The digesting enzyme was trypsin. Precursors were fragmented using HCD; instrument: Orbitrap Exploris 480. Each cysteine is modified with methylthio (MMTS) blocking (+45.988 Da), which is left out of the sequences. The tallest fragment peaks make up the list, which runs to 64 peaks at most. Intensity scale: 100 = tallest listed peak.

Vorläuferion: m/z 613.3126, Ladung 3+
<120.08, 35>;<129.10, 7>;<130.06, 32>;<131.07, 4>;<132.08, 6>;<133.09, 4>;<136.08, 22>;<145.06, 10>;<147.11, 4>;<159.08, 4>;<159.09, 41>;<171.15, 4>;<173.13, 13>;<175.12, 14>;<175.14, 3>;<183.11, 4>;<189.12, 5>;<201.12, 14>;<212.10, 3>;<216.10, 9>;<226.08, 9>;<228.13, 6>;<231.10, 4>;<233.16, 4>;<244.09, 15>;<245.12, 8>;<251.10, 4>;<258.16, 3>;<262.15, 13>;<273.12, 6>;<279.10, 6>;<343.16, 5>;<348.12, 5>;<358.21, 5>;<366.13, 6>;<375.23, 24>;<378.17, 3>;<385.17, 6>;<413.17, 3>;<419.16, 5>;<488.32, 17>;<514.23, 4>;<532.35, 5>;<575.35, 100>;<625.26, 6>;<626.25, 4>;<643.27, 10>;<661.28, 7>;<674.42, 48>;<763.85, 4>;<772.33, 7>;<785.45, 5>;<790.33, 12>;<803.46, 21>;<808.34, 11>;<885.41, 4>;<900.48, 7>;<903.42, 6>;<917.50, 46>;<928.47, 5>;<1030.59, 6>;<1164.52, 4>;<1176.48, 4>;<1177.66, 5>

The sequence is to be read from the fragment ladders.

With m/z 613.3126 and charge 3+, the precursor has a neutral mass of 1836.916 Da.

y ions, from the C-terminus, starting at water plus a proton (19.018):
y1 175.12: +156.10 = R
y2 262.15: +87.03 = S
y3 375.23: +113.08 = L/I
y4 488.32: +113.09 = L/I
y5 575.35: +87.03 = S
y6 674.42: +99.07 = V
y7 803.46: +129.04 = E
y8 917.50: +114.04 = N
y9 1030.59: +113.09 = L/I
y10 1177.66: +147.07 = F
The whole peptide (MH+) lies 660.26 above the last y ion, matching an unread stretch

b ions read from the N-terminal end; the starting point is a proton (1.007):
b2 145.06: +144.05 = a mass that would fit G + S
b3 273.12: +128.06 = Q
b(n) 661.28: +388.16 = an unread stretch
b(n) 808.34: +147.06 = F
b(n) 1164.52: +356.18 = an unread stretch

These singly charged ions give only part of the sequence: (144.05 Da)Q(388.16 Da)FLNEVSLLSR. Leu and Ile weigh the same, so both are written L.

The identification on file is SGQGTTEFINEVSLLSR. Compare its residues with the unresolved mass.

- SG: calculated 144.053, observed 144.05
- GTTE: calculated 388.159, observed 388.16
Calculated mass 1836.922 Da; observed 1836.916 Da.

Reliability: 99%
Marked peaks: imm(F) at 120.08 | b2 at 145.06 | internal GT at 159.08 | internal SL-CO at 173.13 | y1 at 175.12 | internal SL-H2O at 183.11 | internal SL at 201.12 | internal NE-CO at 216.10 | internal NE-H2O at 226.08 | internal IN at 228.13 | internal TE at 231.10 | internal NE at 244.09 | a3 at 245.12 | y2 at 262.15 | b3 at 273.12 | internal NEV at 343.16 | y3-NH3 at 358.21 | y3 at 375.23 | internal TEF at 378.17 | b5-H2O at 413.17 | y4 at 488.32 | b6-H2O at 514.23 | y5 at 575.35 | b7-H2O at 643.27 | b7 at 661.28 | y6 at 674.42 | y7-H2O at 785.45 | b8-H2O at 790.33 | y7 at 803.46 | b8 at 808.34 | y8-NH3 at 900.48 | b9-H2O at 903.42 | y8 at 917.50 | y9 at 1030.59 | b11 at 1164.52 | y10 at 1177.66